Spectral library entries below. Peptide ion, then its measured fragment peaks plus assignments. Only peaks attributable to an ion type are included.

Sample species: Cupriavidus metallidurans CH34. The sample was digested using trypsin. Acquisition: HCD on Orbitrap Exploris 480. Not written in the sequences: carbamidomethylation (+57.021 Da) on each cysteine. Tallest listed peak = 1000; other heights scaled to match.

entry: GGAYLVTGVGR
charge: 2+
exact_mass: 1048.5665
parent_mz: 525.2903
msms:
  129.066: 145  # int GA
  136.075: 1000  # imm Y
  158.092: 97  # a3
  175.119: 410  # y1
  186.087: 174  # b3
  201.123: 89  # int VT
  214.117: 79  # int GVG
  321.155: 175  # a4
  349.151: 109  # b4
  388.232: 194  # y4
  489.279: 483  # y5
  588.347: 653  # y6
  701.431: 457  # y7
  864.487: 130  # y8
Posterior probability: 99%

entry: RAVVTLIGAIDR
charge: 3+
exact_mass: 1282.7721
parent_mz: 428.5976
msms:
  175.119: 419  # y1
  197.129: 93  # int TL-H2O
  201.122: 159  # int VT
  215.139: 132  # int TL
  273.119: 88  # y2-NH3
  327.212: 131  # b3
  403.231: 141  # y3
  474.264: 136  # y4
  509.317: 414  # b5-H2O
  527.330: 383  # b5
  531.288: 1000  # y5
  612.417: 310  # a6
  640.413: 463  # b6
  644.371: 256  # y6
Posterior probability: 99%

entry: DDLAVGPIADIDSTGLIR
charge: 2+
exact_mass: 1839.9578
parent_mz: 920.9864
msms:
  155.081: 87  # int GP
  157.133: 27  # int LA-CO
  171.112: 33  # int AV
  175.119: 94  # y1
  183.149: 92  # int PI-CO
  185.129: 54  # int LA
  201.123: 80  # int DL-CO
  211.144: 39  # int PI
  229.118: 123  # int DL
  231.061: 87  # b2
  254.150: 25  # int VGP
  268.166: 45  # int GPI
  300.155: 117  # int DLA
  316.150: 83  # a3
  326.135: 26  # b3-H2O
  344.145: 659  # b3
  415.182: 419  # b4
  458.307: 30  # y4
  514.247: 35  # b5
  571.273: 23  # b6
  635.851: 45  # y12²⁺
  646.389: 246  # y6
  761.417: 107  # y7
  874.501: 208  # y8
  989.525: 221  # y9
  1060.562: 312  # y10
  1173.645: 58  # y11
  1270.698: 437  # y12
  1310.694: 39  # y13-NH3
  1327.721: 1000  # y13
  1426.790: 205  # y14
  1497.831: 37  # y15
Posterior probability: 99%

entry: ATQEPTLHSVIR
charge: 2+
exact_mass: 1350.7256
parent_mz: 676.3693
msms:
  145.096: 67  # a2
  155.081: 124  # b2-H2O
  158.092: 58  # y1-NH3
  173.092: 63  # b2
  175.119: 104  # y1
  212.103: 63  # int TQ-H2O
  230.113: 106  # int TQ
  240.098: 86  # int QE-H2O
  258.109: 124  # int QE
  283.139: 191  # b3-H2O
  288.202: 28  # y2
  301.151: 48  # b3
  359.157: 29  # int TQE
  412.181: 33  # b4-H2O
  430.193: 39  # b4
  461.776: 174  # y8²⁺
  474.302: 123  # y4
  517.295: 73  # y9-H2O²⁺
  581.324: 49  # y10-H2O²⁺
  581.815: 88  # y10-NH3²⁺
  611.364: 171  # y5
  724.446: 61  # y6
  825.490: 85  # y7
  904.540: 40  # y8-H2O
  905.522: 48  # y8-NH3
  922.546: 1000  # y8
  1033.581: 39  # y9-H2O
  1051.591: 223  # y9
  1162.616: 29  # y10-NH3
  1179.647: 70  # y10
Posterior probability: 99%